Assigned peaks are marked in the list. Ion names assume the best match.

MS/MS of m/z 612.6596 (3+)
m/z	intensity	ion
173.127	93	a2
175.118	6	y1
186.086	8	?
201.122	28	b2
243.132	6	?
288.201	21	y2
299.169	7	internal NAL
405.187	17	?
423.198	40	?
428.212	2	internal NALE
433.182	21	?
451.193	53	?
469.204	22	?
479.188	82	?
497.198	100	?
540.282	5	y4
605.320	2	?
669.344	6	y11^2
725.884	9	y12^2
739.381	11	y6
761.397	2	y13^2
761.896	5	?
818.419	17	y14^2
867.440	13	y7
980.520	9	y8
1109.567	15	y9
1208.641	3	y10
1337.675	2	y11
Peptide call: TVNALEVELQAQHN[Deamidated]LR - very high, 98%
Elemental formula: C78H130N24O27
Theoretical neutral mass: 1834.9537 Da
Error: +1.8 ppm
Intensity explained: 41%
Bond coverage: 12 of 15
Order not fixed by the main ion series: T1-V2, A11-Q12, H13-N14

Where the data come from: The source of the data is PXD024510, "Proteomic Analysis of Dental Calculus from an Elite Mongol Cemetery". organism=Homo sapiens. Experimental condition: material: dental calculus (archaeological); extract: SP3 protein extraction, trypsin digest. Protease for the digest: trypsin. Mass spectrometer used: Q Exactive.